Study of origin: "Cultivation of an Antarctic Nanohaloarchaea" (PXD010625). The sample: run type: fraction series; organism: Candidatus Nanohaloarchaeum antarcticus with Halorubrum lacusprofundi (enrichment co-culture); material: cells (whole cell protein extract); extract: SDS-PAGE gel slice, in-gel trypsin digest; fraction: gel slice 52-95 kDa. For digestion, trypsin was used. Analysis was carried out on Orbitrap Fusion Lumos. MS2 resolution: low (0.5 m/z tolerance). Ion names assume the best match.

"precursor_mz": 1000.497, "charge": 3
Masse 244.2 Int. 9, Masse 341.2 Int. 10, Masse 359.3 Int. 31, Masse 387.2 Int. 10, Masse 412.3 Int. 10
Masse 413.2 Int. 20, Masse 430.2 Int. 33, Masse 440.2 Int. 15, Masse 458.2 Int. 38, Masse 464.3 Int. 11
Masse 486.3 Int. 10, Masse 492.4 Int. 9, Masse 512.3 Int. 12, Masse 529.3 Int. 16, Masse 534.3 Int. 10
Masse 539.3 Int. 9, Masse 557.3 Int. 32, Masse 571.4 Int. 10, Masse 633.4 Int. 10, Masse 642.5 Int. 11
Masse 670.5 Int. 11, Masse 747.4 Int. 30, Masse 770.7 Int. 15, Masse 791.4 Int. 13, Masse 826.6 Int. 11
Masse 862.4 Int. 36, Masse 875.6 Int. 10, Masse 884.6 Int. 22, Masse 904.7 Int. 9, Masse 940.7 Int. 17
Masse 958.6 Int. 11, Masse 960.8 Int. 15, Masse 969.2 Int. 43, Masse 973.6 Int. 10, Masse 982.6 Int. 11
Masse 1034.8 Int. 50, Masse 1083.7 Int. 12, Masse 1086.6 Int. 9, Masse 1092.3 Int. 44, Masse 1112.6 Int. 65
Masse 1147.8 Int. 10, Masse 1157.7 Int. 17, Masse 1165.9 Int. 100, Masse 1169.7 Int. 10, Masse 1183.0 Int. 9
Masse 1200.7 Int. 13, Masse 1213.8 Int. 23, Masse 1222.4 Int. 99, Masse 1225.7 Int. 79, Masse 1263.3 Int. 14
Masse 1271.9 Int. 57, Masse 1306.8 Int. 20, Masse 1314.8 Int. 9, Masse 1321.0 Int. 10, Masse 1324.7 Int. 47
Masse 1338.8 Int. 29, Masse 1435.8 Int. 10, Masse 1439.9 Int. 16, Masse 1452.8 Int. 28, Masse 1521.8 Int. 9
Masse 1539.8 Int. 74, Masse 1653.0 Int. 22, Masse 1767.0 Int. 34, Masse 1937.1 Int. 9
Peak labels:
- 534.3: y4+
- 633.4: y5+
- 747.4: y6+
- 862.4: y7+
- 1112.6: y9+
- 1225.7: y10+
- 1324.7: y11+
- 1452.8: y12+
- 1539.8: y13+
- 770.7: y13++
- 1653.0: y14+
- 1767.0: y15+
- 940.7: y16++
- 1937.1: y17+
- 969.2: y17++
- 1034.8: y18++
- 1092.3: y19++
- 1165.9: y20++
- 1222.4: y21++
- 1271.9: y22++
- 1321.0: y23++
- 244.2: b3+
- 359.3: b4+
- 458.2: b5+
- 557.3: b6+
- 670.5: b7+
- 387.2: y3-H2O+
- 1306.8: y11-H2O+
- 1435.8: y12-NH3+
- 1521.8: y13-H2O+
- 341.2: b4-H2O+
- 440.2: b5-H2O+
- 539.3: b6-H2O+
- 430.2: a5+
- 529.3: a6+
Match: AGDDVVIFDMGLNLSQVLIHDNVETER (99%)
Molecular formula: C129H207N35O45S; Theoretical neutral mass: 2998.4706 Da; Neutral mass: 2998.469 Da; Order taken from the database: A1-D3, I19-H20, E24-R27